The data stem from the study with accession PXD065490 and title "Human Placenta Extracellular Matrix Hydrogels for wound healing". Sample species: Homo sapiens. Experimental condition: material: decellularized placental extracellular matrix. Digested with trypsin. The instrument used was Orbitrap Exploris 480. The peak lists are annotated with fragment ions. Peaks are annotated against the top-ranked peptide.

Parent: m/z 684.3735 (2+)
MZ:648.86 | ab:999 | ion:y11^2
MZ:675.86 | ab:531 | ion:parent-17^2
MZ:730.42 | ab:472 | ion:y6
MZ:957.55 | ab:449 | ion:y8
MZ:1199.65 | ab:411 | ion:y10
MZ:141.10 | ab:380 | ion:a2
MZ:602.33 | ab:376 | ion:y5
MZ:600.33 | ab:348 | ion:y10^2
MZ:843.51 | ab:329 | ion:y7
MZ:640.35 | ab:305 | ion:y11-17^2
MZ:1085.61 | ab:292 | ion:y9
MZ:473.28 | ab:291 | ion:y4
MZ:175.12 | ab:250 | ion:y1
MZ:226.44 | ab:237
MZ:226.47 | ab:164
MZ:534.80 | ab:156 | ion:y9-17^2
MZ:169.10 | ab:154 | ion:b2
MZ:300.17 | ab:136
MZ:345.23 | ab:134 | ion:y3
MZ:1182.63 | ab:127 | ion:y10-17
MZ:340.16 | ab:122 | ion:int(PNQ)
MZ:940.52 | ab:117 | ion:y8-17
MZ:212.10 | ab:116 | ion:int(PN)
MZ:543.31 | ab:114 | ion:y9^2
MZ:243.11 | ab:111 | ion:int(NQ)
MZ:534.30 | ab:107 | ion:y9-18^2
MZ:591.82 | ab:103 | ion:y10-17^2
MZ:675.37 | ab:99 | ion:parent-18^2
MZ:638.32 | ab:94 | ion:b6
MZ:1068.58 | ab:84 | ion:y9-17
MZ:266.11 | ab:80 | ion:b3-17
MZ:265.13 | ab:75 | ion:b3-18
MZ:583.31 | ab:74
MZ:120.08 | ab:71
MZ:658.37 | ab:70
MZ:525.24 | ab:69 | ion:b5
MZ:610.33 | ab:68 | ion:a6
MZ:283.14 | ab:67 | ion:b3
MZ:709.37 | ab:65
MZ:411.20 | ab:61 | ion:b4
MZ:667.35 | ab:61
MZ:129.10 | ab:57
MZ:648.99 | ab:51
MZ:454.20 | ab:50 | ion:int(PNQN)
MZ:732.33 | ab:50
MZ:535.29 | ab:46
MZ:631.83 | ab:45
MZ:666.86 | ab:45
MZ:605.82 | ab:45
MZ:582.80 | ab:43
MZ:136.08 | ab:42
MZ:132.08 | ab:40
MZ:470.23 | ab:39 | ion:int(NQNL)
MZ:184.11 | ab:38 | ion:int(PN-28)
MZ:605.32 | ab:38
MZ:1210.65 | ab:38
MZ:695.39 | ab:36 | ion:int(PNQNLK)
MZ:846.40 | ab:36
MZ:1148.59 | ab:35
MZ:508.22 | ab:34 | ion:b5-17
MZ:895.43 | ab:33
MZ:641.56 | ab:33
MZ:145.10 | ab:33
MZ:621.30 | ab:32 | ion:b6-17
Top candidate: APNQNLKEQGLR
Estimated confidence: very high, 99%
Not ruled out: none in contention
Calculated monoisotopic mass: 1366.7317 Da
Intensity explained: 83%
Backbone bonds with an ion: 10 of 11
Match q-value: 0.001
Measured neutral mass: 1366.732 Da
Stretches of unproven order: G10-L11